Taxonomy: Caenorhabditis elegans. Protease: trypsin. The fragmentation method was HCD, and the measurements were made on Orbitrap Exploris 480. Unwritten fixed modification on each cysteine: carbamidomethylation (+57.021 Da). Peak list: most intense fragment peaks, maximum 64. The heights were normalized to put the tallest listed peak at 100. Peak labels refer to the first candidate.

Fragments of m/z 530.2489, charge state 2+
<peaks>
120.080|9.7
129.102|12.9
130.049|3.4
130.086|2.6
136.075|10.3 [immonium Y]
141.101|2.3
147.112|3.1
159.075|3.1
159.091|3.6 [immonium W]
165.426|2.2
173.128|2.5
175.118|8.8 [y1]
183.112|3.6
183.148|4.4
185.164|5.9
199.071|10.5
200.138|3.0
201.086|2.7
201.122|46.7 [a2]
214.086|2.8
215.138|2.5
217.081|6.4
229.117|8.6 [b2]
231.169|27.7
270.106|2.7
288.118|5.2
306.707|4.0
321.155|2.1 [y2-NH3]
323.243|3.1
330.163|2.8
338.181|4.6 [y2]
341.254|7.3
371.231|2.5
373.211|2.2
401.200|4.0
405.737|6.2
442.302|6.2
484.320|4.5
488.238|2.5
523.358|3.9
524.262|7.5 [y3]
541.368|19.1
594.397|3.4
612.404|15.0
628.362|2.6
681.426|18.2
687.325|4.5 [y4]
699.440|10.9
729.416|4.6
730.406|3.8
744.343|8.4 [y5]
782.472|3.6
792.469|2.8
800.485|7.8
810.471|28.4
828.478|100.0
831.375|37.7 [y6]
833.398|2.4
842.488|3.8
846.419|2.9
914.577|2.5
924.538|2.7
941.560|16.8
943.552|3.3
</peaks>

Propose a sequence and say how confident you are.
DLSGYWYR, 99%